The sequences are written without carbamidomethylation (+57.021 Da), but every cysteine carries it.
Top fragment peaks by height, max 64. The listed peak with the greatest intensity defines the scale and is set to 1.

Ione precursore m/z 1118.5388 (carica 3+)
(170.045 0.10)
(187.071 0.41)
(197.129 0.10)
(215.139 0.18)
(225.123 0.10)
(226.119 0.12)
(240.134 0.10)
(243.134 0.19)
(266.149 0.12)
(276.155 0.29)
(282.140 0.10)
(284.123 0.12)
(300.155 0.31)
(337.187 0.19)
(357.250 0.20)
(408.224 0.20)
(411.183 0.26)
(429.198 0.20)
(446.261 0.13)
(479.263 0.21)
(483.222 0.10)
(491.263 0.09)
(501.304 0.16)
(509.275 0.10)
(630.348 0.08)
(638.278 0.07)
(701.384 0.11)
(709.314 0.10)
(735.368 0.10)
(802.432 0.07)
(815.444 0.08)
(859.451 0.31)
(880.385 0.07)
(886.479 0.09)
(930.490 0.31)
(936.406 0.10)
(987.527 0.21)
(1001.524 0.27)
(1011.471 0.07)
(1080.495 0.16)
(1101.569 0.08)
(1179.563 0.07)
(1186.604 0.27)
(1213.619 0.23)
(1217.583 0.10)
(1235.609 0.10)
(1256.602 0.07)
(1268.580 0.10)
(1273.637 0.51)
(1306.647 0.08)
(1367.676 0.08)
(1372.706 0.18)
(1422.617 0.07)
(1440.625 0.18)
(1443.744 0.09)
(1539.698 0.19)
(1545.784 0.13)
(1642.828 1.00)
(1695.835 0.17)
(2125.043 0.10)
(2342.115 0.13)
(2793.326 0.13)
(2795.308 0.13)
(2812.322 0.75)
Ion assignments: 357.250 -> y3 +PIK, 501.304 -> y5 +GS, 630.348 -> y6 +E, 701.384 -> y7 +A, 802.432 -> y8 +T, 859.451 -> y9 +G, 930.490 -> y10 +A, 1001.524 -> y11 +A, 1186.604 -> y13 +GQ, 1273.637 -> y14 +S, 1372.706 -> y15 +V, 1443.744 -> y16 +A, 2812.322 -> y30, 243.134 -> b2 +EI, 300.155 -> b3 +G, 429.198 -> b4 +E, 1256.602 -> y14-NH3, 2795.308 -> y30-NH3, 225.123 -> b2-H2O, 411.183 -> b4-H2O, 215.139 -> a2, 187.071 -> int GE, 284.123 -> int PGE
Sequence: EIGELPGESTPTEHSSSATAVSGQAAGTAEGSPIK
How sure: highly likely
Mass error: +1.2 ppm | Explained intensity: 47% | Bonds covered: 16 of 34 | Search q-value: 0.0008 | Measured neutral mass: 3352.595 Da | Residues whose order the peaks leave open: E1-I2, P6-T19, G23-Q24, G31-S32, P33-K35

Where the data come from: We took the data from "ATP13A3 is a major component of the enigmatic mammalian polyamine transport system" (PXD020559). The sample was taken from Cricetulus griseus. The study asks why mutant Chinese hamster ovary cells (CHO-MG) take up less polyamine and resist the polyamine synthesis inhibitor MGBG. Label-free membrane proteomics compared four biological replicates each of wild-type CHO and CHO-MG cells, alongside genome sequencing and knockdown or complementation of ATP13A3. Conditions of this sample: strain: CHO cells; material: cells; extract: membrane fraction. The proteins underwent trypsin digestion. These spectra were measured on Q Exactive HF. Where isotope peaks gave a fragment's charge, it was converted to its singly charged m/z.